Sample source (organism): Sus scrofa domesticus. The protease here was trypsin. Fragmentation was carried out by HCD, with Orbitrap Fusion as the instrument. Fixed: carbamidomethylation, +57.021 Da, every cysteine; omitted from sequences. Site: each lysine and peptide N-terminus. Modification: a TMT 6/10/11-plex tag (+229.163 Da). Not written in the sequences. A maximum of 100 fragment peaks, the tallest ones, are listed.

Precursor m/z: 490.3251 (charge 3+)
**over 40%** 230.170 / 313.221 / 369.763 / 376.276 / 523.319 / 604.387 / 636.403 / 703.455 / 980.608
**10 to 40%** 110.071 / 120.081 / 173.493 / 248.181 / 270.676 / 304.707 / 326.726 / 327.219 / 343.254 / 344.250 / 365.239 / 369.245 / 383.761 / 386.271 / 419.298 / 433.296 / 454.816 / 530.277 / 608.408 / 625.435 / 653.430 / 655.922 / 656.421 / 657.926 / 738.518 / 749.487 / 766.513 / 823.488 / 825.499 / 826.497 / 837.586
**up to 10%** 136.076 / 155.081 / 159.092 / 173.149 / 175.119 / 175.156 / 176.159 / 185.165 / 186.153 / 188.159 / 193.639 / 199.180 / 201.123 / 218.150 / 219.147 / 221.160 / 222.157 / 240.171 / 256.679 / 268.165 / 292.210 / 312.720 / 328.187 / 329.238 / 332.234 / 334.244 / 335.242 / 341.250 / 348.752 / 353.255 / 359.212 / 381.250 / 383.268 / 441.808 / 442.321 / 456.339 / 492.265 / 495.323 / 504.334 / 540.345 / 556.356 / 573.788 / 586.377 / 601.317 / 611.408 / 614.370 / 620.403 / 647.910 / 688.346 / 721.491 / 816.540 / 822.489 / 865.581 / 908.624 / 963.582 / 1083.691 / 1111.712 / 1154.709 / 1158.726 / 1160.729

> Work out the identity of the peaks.
m/z 193.639: b1++
m/z 230.170: cleaved tag
m/z 268.165: int. PGI
m/z 270.676: b3++
m/z 327.219: b4++
m/z 328.187: int. IVD
m/z 376.276: y1
m/z 381.250: int. PGII
m/z 383.268: int. GIIV
m/z 383.761: b5++
m/z 386.271: b1
m/z 433.296: b6++
m/z 523.319: b3-NH3
m/z 540.345: b3
m/z 586.377: y3-H2O
m/z 604.387: y3
m/z 625.435: a4
m/z 636.403: b4-NH3
m/z 653.430: b4
m/z 703.455: y4
m/z 738.518: a5
m/z 749.487: b5-NH3
m/z 766.513: b5
m/z 816.540: y5
m/z 837.586: a6
m/z 865.581: b6
m/z 963.582: b7-NH3
m/z 980.608: b7
m/z 1083.691: y8

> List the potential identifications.
RPGIIVDLK (0.99)

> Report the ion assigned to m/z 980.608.
The ion b7 gives the peak at m/z 980.608; it corresponds to the first 7 residues (RPGIIVD), charge 1+.

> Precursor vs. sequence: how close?
Calculation gives m/z 490.3254, hence an error of -0.5 ppm.

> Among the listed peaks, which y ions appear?
y1, y3, y4, y5 and y8.